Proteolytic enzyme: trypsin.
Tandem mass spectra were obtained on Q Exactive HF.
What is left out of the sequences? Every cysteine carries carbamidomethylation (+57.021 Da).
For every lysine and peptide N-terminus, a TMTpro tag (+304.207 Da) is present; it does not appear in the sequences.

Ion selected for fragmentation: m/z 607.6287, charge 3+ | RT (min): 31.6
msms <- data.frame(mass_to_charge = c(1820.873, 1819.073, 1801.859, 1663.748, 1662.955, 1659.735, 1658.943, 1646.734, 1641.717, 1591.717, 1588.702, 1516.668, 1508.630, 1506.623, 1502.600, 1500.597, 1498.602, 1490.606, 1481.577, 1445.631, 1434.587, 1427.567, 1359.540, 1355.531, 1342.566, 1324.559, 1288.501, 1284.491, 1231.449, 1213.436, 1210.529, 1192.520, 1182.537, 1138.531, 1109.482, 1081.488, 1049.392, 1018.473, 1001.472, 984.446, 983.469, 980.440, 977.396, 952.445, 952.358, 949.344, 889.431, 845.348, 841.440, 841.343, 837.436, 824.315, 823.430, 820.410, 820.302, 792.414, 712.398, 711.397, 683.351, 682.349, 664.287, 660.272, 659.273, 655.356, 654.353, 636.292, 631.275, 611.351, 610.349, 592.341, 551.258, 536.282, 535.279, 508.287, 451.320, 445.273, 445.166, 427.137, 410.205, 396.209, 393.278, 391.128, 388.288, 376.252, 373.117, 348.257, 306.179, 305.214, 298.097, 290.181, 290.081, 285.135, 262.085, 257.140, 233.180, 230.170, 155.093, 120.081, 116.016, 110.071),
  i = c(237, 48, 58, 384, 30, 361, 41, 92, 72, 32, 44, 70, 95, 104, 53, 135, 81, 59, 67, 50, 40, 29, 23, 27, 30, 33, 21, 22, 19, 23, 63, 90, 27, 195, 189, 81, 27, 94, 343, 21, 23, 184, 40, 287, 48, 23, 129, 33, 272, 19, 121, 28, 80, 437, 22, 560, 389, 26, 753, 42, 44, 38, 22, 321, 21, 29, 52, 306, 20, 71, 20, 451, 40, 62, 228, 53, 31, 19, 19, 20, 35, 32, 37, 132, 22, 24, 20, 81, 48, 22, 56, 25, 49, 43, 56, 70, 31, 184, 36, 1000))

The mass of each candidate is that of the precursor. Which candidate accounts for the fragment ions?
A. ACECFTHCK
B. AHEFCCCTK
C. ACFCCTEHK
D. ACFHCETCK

Answer D: ACFHCETCK.

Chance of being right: 0.99
Ions assigned:
- imm(H), 110.071
- imm(F), 120.081
- FH-28 internal, 257.140
- TC internal, 262.085
- FH internal, 285.135
- CE internal, 290.081
- HC internal, 298.097
- tag ion, 305.214
- y2(2+), 306.179
- a1, 348.257
- CET-18 internal, 373.117
- b1, 376.252
- CET internal, 391.128
- HCE internal, 427.137
- CFH internal, 445.166
- y1, 451.320
- a2, 508.287
- b2, 536.282
- y2, 611.351
- a3, 655.356
- b3, 683.351
- y3, 712.398
- a4, 792.414
- b4, 820.410
- y4-18, 823.430
- y4, 841.440
- a5, 952.445
- b5, 980.440
- y5-18, 983.469
- y5-17, 984.446
- y5, 1001.472
- a6, 1081.488
- b6, 1109.482
- y6, 1138.531
- a7, 1182.537
- b7-18, 1192.520
- b7, 1210.529
- y8, 1445.631
- precursor, 1820.873